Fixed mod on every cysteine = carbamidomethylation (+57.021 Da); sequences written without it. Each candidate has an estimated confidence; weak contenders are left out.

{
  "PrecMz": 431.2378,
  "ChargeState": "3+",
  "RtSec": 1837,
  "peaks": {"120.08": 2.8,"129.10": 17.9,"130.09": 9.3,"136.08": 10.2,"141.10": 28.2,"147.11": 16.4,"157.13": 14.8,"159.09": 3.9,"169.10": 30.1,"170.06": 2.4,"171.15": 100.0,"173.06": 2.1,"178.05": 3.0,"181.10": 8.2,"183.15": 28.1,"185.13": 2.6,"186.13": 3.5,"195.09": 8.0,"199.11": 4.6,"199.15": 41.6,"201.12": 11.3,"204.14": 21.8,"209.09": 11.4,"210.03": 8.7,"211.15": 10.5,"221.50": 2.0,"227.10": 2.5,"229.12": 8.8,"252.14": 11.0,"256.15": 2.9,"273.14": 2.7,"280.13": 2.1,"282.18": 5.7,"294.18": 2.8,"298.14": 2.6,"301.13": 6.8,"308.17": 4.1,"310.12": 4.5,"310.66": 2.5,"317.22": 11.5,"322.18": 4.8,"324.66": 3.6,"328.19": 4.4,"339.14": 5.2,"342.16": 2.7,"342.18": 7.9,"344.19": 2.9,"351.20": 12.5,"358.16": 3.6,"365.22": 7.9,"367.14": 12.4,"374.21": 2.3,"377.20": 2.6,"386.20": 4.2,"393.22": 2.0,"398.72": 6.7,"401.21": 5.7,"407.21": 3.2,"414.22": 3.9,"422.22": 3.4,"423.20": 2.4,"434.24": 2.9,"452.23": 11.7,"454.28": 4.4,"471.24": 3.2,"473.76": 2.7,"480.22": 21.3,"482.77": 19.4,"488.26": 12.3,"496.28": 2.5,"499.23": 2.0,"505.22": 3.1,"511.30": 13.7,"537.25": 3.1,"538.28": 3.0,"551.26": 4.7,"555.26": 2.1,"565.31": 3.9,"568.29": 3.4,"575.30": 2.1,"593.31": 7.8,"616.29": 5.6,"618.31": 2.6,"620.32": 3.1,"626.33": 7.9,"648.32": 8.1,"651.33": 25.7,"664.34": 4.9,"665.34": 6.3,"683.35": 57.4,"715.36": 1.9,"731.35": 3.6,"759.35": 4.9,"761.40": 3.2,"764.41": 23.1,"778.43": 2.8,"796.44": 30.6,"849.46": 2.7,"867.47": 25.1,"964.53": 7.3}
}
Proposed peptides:
- VVEPALGN[Deamidated]GHIGK - almost certain, 99%
Molecular formula: C57H94N16O18
Theoretical neutral mass: 1290.6932 Da
Mass error: -1.3 ppm
Matched intensity: 62%
Species: Trichoplusia ni
Neutral mass: 1290.692 Da
Labelled peaks: {"a2": 171.15, "y7": 683.35, "b2": 199.15, "y8": 796.44, "int. PA": 169.10, "int. PA-CO": 141.10, "y9": 867.47, "y2": 204.14, "y10^2": 482.77, "y1-H2O": 129.10, "y1": 147.11, "int. AL-CO": 157.13, "y5": 511.30, "int. GN[Deamidated]GH": 367.14, "y3": 317.22, "int. EP-H2O": 209.09, "int. VE-CO": 201.12, "y1-NH3": 130.09, "int. VE": 229.12, "int. GH": 195.09, "y6": 626.33, "y7^2": 342.18, "y10": 964.53, "y8^2": 398.72, "int. PAL": 282.18, "y10^3": 322.18, "int. EP-CO": 199.11, "int. N[Deamidated]GH": 310.12, "b3": 328.19, "y4": 454.28, "int. GHI": 308.17, "y2-H2O": 186.13, "y11-H2O^2": 538.28, "y9^2": 434.24, "y5^2": 256.15, "int. EPA": 298.14, "int. AL": 185.13, "int. EP": 227.10, "b5": 496.28, "int. N[Deamidated]GHI": 423.20, "int. EPA-H2O": 280.13, "int. GN[Deamidated]": 173.06}

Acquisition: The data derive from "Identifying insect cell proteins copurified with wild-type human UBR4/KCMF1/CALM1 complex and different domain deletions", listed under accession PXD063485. The specimen is from Trichoplusia ni. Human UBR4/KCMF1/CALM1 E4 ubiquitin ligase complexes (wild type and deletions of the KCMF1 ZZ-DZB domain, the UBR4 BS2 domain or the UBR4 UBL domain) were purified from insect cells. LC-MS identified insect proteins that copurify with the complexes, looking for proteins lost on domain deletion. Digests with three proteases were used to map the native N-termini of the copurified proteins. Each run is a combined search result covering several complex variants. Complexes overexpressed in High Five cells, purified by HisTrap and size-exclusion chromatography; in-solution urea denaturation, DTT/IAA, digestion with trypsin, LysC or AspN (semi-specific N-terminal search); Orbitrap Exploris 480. Recorded for this sample: strain: High Five cells; material: purified recombinant human UBR4/KCMF1/CALM1 complex with copurified insect proteins; extract: HisTrap affinity and size-exclusion purification. Digestion protease: trypsin. These are HCD spectra acquired on Orbitrap Exploris 480.